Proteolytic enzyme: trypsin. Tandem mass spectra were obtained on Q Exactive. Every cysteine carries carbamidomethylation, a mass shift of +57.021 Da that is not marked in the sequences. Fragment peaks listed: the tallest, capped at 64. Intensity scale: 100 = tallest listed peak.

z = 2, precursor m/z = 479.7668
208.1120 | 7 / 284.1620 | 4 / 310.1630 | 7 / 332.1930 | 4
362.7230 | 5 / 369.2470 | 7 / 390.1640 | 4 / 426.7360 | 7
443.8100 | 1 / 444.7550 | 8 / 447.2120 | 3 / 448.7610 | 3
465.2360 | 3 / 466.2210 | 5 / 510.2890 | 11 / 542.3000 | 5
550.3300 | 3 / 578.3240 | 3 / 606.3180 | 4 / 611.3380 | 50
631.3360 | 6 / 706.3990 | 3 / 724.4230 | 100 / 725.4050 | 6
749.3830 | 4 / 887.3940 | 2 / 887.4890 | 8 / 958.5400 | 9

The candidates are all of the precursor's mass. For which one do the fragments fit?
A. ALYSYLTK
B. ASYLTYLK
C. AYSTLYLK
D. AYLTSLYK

Pick D, AYLTSLYK. The matched b and y ions number 2 for A, 1 for B, 2 for C and 4 for D.

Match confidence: 99%
Fragment matches:
internal YLTS: 465.2360
y4: 510.2890
y5: 611.3380
b6-H2O: 631.3360
y6: 724.4230
y7: 887.4890